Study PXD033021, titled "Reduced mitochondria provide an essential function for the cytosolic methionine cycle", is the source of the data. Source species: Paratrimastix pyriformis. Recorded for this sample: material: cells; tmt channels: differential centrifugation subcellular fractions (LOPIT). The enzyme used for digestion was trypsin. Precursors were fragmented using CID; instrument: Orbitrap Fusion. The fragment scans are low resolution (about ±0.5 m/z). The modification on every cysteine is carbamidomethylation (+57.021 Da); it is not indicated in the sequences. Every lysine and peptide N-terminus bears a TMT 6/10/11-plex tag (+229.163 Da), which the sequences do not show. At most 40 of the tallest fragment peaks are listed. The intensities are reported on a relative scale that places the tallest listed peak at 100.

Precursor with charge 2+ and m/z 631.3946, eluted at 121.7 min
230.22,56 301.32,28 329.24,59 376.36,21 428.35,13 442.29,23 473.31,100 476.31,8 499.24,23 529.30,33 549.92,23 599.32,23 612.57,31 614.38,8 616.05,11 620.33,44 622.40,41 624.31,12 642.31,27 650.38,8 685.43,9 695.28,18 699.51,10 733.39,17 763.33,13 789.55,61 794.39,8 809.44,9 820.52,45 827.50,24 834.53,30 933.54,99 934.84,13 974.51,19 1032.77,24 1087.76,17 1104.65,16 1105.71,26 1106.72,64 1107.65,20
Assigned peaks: y5 (650.38); y6 (763.33); y7 (834.53); y8 (933.54); b1 (329.24); b2 (428.35); b3 (499.24); b4 (612.57); b5 (699.51); b6 (827.50); b7 (974.51); b8 (1087.76); b6-H2O (809.44); a1 (301.32); precursor-H2O++ (622.40)
Rank 1: VVALSQFLR
Estimated confidence: very high, 99%
Calculated monoisotopic mass: 1260.7757 Da
Share of listed intensity explained: 37%
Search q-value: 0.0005
Protein match: E3 ubiquitin-protein ligase (PAPYR_2311, A0ABQ8UQ38)
Position in protein: 2259-2267
Protein's organism: Paratrimastix pyriformis
Order not shown by the fragments: none